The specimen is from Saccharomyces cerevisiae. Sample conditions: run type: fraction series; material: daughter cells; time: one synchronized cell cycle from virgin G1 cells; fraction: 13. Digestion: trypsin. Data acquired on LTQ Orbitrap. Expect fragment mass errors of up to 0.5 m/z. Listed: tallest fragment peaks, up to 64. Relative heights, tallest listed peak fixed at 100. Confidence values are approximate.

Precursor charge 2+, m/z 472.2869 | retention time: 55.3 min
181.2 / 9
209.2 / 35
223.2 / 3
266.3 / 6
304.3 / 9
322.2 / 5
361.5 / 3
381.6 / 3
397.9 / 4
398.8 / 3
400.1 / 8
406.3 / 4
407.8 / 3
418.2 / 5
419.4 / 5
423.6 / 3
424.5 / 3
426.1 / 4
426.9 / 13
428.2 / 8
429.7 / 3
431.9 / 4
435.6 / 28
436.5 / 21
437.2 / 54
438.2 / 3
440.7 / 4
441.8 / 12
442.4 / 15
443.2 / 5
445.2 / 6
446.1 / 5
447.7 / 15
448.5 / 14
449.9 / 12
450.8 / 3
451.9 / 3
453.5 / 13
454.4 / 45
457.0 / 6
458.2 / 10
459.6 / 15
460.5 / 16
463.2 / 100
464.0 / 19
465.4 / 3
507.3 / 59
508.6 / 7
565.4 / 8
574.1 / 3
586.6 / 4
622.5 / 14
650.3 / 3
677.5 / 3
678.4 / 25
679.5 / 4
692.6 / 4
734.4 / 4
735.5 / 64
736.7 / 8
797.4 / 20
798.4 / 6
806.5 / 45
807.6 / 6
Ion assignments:
m/z 181.2: a2+
m/z 209.2: b2+
m/z 266.3: y2+
m/z 304.3: b3-H2O+
m/z 322.2: b3+
m/z 437.2: b4+
m/z 438.2: b4+ isotope
m/z 463.2: parent-H2O++
m/z 507.3: y5+
m/z 565.4: b6+
m/z 622.5: y6+
m/z 678.4: b7+
m/z 679.5: b7+ isotope
m/z 735.5: y7+
m/z 736.7: y7+ isotope
m/z 806.5: y8+
m/z 807.6: y8+ isotope
Match: HAIDAGILK(+6.02), 99%
Mods: a heavy SILAC label on K9
Molecular formula: C36[13C]6H72N12O12
Precursor error: -0.2 ppm
Intensity explained: 53%
Backbone bonds with an ion: 6 of 8
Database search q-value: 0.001
Source protein: Glutamate synthase [NADH] (GLT1, Q12680)
Residues: 774-782
Protein's organism: Saccharomyces cerevisiae